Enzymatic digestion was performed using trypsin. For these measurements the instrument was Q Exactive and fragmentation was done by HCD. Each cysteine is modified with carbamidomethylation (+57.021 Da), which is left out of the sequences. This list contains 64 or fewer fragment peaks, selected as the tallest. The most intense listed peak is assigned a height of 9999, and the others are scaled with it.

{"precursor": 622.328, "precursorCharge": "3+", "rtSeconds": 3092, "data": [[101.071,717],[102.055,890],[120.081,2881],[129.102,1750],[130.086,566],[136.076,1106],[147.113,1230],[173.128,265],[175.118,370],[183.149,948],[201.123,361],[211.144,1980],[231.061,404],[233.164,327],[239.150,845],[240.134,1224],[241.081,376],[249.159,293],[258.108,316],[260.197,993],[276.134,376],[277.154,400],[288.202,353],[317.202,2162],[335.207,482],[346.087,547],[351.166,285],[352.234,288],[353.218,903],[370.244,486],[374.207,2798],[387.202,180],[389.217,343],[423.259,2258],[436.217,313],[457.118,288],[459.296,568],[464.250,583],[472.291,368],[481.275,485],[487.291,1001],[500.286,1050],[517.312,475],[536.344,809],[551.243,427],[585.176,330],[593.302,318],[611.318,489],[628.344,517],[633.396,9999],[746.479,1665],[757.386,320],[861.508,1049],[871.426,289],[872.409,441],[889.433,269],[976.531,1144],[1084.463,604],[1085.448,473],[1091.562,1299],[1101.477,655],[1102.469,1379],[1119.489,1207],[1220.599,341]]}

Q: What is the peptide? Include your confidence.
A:
1. QKLFQEDN(deam)DIPLYLK, confident, 99%

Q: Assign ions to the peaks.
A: {"147.113": "y1", "260.197": "y2", "423.259": "y3", "536.344": "y4", "633.396": "y5", "317.202": "y5 2+", "746.479": "y6", "861.508": "y7", "976.531": "y8", "1091.562": "y9", "1220.599": "y10", "370.244": "b3", "517.312": "b4", "889.433": "b7", "1119.489": "b9", "129.102": "y1-H2O", "130.086": "y1-NH3", "239.150": "b2-H2O", "240.134": "b2-NH3", "120.081": "b2-H2O 2+", "352.234": "b3-H2O", "353.218": "b3-NH3", "500.286": "b4-NH3", "628.344": "b5-NH3", "757.386": "b6-NH3", "871.426": "b7-H2O", "872.409": "b7-NH3", "436.217": "b7-H2O 2+", "1101.477": "b9-H2O", "1102.469": "b9-NH3", "551.243": "b9-H2O 2+", "101.071": "a1", "183.149": "internal IP-CO", "211.144": "internal IP", "231.061": "internal DN(deam)", "249.159": "internal LY-CO", "258.108": "internal QE", "276.134": "internal FQ", "277.154": "internal LY", "346.087": "internal DN(deam)D", "374.207": "internal PLY", "389.217": "internal LFQ", "487.291": "internal IPLY", "102.055": "imm E", "136.076": "imm Y"}